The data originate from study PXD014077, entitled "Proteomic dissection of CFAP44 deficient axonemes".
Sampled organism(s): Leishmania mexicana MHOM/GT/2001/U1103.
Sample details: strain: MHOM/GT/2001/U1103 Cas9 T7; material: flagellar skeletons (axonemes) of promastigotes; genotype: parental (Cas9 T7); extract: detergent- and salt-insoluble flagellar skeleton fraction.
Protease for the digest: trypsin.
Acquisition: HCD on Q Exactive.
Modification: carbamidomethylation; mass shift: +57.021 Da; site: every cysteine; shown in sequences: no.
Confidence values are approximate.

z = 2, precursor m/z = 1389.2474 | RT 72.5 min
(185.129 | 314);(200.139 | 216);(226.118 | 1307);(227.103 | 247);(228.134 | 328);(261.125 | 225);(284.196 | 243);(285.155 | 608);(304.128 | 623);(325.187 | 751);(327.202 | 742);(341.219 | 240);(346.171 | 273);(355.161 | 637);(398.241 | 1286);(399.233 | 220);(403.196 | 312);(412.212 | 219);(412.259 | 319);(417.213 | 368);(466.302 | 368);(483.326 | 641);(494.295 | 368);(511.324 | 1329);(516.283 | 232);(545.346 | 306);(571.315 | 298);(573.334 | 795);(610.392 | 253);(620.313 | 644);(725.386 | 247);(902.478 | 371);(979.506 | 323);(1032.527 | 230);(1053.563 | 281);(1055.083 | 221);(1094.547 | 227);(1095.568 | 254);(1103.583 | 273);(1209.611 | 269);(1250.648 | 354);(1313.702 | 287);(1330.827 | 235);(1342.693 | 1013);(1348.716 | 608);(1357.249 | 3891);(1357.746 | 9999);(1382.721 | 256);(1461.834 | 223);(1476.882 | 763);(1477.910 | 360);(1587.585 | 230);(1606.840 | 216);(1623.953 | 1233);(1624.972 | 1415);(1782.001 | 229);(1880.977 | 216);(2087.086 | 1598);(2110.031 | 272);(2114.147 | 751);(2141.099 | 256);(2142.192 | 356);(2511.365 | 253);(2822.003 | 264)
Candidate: LAVNLVPFPRLHFFM[Oxidation]MGFAPLTSR - strong, 85%
Mods: oxidation on M15
Bonds covered: 7 of 23
Order not shown by the fragments: L1-A2, P7-M15, M16-A19, P20-R24
Explained peaks:
185.129: b2
284.196: b3
346.171: y3-NH3
398.241: b4
483.326: a5
494.295: b5-NH3
511.324: b5
573.334: y5
610.392: b6
979.506: y9
1209.611: y11-CH4SO
1357.249: p-CH4SO++
1357.746: p-CH4SO++ isotope